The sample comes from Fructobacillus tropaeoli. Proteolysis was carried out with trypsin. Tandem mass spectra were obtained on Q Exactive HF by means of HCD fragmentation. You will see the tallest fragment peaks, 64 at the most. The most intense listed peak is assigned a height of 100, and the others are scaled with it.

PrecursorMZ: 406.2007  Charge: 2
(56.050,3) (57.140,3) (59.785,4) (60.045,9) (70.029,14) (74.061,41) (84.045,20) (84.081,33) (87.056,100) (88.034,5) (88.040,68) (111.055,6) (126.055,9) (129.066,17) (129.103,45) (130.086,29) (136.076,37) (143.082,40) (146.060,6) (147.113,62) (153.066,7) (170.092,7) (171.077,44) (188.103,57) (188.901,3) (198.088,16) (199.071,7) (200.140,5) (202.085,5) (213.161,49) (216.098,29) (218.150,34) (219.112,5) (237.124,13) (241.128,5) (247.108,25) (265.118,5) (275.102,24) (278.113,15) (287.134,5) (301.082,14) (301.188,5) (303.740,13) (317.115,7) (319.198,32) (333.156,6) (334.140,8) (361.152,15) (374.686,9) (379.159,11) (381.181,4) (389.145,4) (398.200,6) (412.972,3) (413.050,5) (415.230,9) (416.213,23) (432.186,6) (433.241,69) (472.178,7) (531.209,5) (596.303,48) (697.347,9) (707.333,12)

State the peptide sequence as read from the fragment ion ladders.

For the precursor at m/z 406.2007 in charge state 2+, the neutral mass is 810.387 Da.

Start at 19.018 (water plus a proton) and follow the y series from the C-terminus:
y1 147.113: +128.095 = K
y2 218.150: +71.037 = A
y3 319.198: +101.048 = T
y4 433.241: +114.043 = N
y5 596.303: +163.062 = Y
y6 697.347: +101.044 = T
The whole peptide (MH+) lies 114.05 above the last y ion, matching N

The b series is read from the N-terminus and starts from a proton (1.007):
b2 216.098: +215.091 = perhaps N + T, or Q + S (order unknown)
b3 379.159: +163.061 = Y

The peptide assignment is NTYNTAK, for which the calculated mass is 810.387 Da.

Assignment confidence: confident, 99%
Annotation: immonium T = 74.06, immonium K-NH3 = 84.08, a1 = 87.06, y1-H2O = 129.10, y1-NH3 = 130.09, immonium Y = 136.08, y1 = 147.11, a2 = 188.10, b2-H2O = 198.09, b2-NH3 = 199.07, y2-H2O = 200.14, b2 = 216.10, y2 = 218.15, int(TY-CO) = 237.12, int(TY-H2O) = 247.11, int(TY) = 265.12, int(YN) = 278.11, int(NTA) = 287.13, y3-H2O = 301.19, y3 = 319.20, b3-H2O = 361.15, b3 = 379.16, y4-H2O = 415.23, y4-NH3 = 416.21, y4 = 433.24, y5 = 596.30, y6 = 697.35